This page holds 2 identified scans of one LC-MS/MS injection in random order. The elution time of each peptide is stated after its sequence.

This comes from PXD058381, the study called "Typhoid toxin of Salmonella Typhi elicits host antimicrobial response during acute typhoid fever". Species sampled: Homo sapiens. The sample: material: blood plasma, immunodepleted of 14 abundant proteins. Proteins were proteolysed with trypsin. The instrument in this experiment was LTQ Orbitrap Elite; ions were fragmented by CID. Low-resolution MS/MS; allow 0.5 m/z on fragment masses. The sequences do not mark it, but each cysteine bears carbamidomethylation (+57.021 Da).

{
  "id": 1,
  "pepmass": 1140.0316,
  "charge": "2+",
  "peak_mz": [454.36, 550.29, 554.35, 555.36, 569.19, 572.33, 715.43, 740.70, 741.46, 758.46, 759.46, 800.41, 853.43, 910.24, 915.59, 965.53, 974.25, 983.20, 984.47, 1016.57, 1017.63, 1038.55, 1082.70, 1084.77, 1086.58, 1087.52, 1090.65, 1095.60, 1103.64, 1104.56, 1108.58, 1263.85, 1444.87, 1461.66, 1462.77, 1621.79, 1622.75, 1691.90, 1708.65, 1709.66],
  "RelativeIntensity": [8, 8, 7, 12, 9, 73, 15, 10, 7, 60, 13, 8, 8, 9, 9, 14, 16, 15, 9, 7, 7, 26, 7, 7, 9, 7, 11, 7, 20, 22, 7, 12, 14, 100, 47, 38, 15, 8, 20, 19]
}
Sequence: VSQQQSCPTCSTSLLNGHFK
Match confidence: 99%
Fragment assignments: 1461.66 [y13], 1462.77 [y13 isotope], 1621.79 [y14], 1708.65 [y15], 1103.64 [y10], 1709.66 [y15 isotope], 974.25 [y17-H2O++], 1622.75 [y14 isotope], 715.43 [y6], 983.20 [y17++], 1444.87 [y13-NH3], 1263.85 [y11], 1090.65 [y19++], 915.59 [y8 or b8], 1086.58 [y10-NH3], 910.24 [y16-H2O++], 800.41 [b7-H2O], 1691.90 [y15-NH3], 554.35 [b5-NH3], 1087.52 [y10-NH3 isotope]
Recorded at 42.6 min

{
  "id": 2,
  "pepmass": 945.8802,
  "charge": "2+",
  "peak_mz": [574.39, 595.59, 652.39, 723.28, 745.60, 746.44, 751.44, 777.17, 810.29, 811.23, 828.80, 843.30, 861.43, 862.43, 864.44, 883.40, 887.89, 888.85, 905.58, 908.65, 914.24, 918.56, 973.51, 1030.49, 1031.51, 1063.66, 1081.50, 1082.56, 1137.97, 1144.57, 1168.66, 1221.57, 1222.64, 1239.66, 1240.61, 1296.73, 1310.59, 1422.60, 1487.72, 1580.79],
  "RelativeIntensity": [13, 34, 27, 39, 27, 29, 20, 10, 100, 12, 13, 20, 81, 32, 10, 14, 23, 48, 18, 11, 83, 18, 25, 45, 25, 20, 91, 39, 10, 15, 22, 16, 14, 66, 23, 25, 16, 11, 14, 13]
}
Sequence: KEDSCQLGYSAGPCMGM
Match confidence: 99%
Fragment assignments: 810.29 [y8], 1081.50 [b9], 861.43 [b7], 1239.66 [b11], 1030.49 [y10], 723.28 [y7], 1082.56 [b9 isotope], 862.43 [b7 isotope], 652.39 [y6], 1031.51 [y10 isotope], 973.51 [y9], 1296.73 [b12], 1240.61 [b11 isotope], 1168.66 [b10], 1063.66 [b9-H2O], 918.56 [b8], 1221.57 [b11-H2O], 811.23 [y8 isotope]
Recorded at 59.5 min